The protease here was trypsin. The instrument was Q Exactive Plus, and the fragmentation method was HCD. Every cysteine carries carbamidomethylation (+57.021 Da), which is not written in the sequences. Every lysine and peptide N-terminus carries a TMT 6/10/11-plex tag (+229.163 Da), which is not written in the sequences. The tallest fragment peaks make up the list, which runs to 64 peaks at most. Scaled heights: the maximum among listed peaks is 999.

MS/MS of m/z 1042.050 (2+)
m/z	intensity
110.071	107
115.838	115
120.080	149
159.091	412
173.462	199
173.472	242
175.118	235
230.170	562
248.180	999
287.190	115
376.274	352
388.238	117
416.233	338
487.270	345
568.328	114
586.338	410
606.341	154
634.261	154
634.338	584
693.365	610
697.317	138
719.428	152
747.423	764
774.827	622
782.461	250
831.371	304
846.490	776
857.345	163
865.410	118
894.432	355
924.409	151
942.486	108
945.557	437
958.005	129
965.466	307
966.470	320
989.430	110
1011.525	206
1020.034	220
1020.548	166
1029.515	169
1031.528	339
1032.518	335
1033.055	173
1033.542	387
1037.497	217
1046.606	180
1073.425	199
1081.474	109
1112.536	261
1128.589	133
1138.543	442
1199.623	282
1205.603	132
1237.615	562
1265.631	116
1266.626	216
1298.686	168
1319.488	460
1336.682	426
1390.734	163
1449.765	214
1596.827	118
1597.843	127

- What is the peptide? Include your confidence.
  GEAFLVVTATGDNTFVGR, 0.99

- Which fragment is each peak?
  846.490: b_6, 747.423: b_5, 693.365: y_6, 634.338: b_4, 230.170: intact tag, 1237.615: y_12, 1138.543: y_11, 945.557: b_7, 1336.682: y_13, 1033.542: precursor-NH3^2, 487.270: b_3, 416.233: b_2, 966.470: y_9, 175.118: y_1, 1037.497: y_10, 1449.765: y_14, 1046.606: b_8, 1033.055: precursor-H2O^2, 1390.734: b_12, 606.341: a_4, 719.428: a_5, 120.080: Imm-F, 1597.843: y_15 isotope, 1596.827: y_15, 865.410: y_8, 388.238: a_2, 287.190: b_1

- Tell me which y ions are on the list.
  y1, y6, y8, y9, y10, y11, y12, y13, y14 and y15.